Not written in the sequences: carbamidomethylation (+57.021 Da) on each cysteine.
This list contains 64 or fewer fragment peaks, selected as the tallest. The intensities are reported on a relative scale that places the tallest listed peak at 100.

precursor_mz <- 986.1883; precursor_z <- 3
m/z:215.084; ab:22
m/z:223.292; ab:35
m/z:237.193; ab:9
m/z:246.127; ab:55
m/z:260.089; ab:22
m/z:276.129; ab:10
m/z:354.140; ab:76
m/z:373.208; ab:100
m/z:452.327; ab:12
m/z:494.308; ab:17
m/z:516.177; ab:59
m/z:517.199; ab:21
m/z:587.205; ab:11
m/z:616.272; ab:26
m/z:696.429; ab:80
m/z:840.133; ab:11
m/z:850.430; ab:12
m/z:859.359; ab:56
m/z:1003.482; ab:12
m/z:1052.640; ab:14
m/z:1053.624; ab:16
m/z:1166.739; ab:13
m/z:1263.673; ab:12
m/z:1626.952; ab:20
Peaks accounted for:
354.140: b3
373.208: y3
517.199: b4
616.272: b5
696.429: y6
859.359: b7
1052.640: y9
1626.952: y14
Peptide matches:
- DTHYVQDPVFQSNFLLDLKPLLPEK	probable
Share of listed intensity explained: 54%
Bonds covered: 8 of 24
Protein match: DNA topoisomerase 1 (topoI, A0A060HQD6)
Organism: Nitrososphaera viennensis

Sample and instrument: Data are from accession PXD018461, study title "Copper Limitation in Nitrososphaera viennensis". The sample was obtained from Nitrososphaera viennensis EN76. Peptides were generated by digestion with trypsin. The spectra were recorded on Q Exactive Plus. Where isotope peaks gave a fragment's charge, it was converted to its singly charged m/z.